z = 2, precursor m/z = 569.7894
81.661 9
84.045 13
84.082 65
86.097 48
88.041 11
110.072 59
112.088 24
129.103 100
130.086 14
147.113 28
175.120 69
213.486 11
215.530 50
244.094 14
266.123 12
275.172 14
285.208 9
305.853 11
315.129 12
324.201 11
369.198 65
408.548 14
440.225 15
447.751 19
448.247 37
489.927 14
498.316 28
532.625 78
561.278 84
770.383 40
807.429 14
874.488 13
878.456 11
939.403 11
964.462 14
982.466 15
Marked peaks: {"y1 +R": 175.120, "y3 +HG": 369.198, "y8++": 448.247, "b3 +GGE": 244.094, "b4 +A": 315.129, "b8": 770.383, "b10 +HG": 964.462, "y7-NH3": 807.429, "y8-NH3": 878.456, "prec-NH3++": 561.278, "imm. E-H2O": 84.045, "imm. L/I": 86.097, "imm. H": 110.072, "imm. R-NH3": 112.088}
Leading candidate: GGEALRGEHGR (highly likely)
Mods: none
Chemical formula: C45H75N19O16
Theoretical neutral mass: 1137.5639 Da
Mass error: +0.3 ppm
Backbone bonds with an ion: 4 of 10
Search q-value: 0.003
Source protein: LINE-1 type transposase domain-containing protein 1 (L1td1, Q587J6)
Protein's organism: Mus musculus
Observed mass: 1137.564 Da
Residues whose order the peaks leave open: G1-E3, L5-E8, H9-G10

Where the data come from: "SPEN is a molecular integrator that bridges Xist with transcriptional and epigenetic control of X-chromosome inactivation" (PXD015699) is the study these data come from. In terms of species, the sample is from Mus musculus. Recorded for this sample: material: nuclear extract; extract: GFP-trap immunoprecipitate. Proteolytic enzyme: trypsin. Fragment spectra were generated by HCD and measured on Q Exactive HF-X.